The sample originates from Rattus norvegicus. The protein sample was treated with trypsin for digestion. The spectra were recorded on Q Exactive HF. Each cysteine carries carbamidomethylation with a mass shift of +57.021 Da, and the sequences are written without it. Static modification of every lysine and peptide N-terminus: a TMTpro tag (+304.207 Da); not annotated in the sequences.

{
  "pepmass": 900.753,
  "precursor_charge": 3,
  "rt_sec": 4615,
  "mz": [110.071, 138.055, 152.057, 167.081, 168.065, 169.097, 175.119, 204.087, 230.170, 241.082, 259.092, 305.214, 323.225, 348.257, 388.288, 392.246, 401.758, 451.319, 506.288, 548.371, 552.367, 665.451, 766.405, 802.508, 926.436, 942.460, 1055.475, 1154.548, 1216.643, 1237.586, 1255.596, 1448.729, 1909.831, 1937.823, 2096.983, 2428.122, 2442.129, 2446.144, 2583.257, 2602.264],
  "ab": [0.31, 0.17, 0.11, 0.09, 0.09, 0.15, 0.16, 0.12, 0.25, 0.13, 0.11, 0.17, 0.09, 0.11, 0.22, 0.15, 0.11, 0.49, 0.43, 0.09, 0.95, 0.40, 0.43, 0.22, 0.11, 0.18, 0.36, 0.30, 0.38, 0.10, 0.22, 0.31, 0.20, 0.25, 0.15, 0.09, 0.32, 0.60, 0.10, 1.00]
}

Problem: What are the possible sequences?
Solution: SNPYCEVTMGS[+79.9663]QCHITK - 99%

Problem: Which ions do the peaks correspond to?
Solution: 110.07 H immonium, 305.21 whole tag, 392.25 b1, 401.76 y4++, 451.32 y1, 506.29 b2, 552.37 y2, 665.45 y3, 766.41 b4, 802.51 y4, 926.44 b5, 1055.48 b6, 1154.55 b7, 1216.64 y8-H3PO4, 1237.59 b8-H2O, 1255.60 b8, 1448.73 y10-H3PO4, 1937.82 b14-H3PO4, 2096.98 y15-H3PO4